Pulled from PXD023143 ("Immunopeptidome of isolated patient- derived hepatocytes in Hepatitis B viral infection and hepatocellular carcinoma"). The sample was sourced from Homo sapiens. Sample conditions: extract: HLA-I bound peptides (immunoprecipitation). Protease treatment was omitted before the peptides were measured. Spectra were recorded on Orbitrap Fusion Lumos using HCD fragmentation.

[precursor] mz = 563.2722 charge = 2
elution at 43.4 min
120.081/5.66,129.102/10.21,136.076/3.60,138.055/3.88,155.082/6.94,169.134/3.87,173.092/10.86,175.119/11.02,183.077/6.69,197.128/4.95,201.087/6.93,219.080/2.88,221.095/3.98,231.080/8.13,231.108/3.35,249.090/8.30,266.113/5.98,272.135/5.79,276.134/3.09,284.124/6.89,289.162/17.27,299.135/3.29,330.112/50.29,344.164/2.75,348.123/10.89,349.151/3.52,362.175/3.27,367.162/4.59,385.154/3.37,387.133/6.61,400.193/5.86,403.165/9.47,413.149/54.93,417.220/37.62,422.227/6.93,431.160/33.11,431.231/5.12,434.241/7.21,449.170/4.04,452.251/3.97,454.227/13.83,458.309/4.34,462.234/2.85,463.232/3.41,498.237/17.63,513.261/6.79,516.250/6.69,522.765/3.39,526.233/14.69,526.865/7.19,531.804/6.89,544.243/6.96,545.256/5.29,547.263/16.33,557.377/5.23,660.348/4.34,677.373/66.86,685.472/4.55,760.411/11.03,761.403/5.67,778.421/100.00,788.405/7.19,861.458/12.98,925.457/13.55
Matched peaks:
y1	175.119
y2	289.162
y3	417.220
y5	677.373
y6	778.421
y7	925.457
y7^2	463.232
b2	201.087
b3	348.123
b4	449.170
y2-NH3	272.135
y3-NH3	400.193
y4-NH3	547.263
y5-NH3	660.348
y6-H2O	760.411
y7-CH4SO	861.458
y7-CH4SO^2	431.231
y7-H2O^2	454.227
b2-H2O	183.077
b3-CH4SO	284.124
b3-H2O	330.112
b4-H2O	431.160
b5-H2O	544.243
a2	173.092
int(AM[Oxidation])	219.080
int(M[Oxidation]T-CO)	221.095
int(M[Oxidation]T-H2O)	231.080
int(M[Oxidation]T)	249.090
int(FQ)	276.134
int(M[Oxidation]TI-H2O)	344.164
int(M[Oxidation]TI)	362.175
F immonium	120.081
Putative peptide: EAM[Oxidation]TIFQNR (firm)
Modified residues: oxidation on M3; Chemical formula: C47H76N14O16S; Explained intensity: 67%; Bond coverage: 6 of 8; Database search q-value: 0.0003; From protein: Centrosomal protein POC5 (POC5, Q8NA72); Protein positions: 365-373; Organism: Homo sapiens; Order not fixed by the main ion series: E1-A2, I5-F6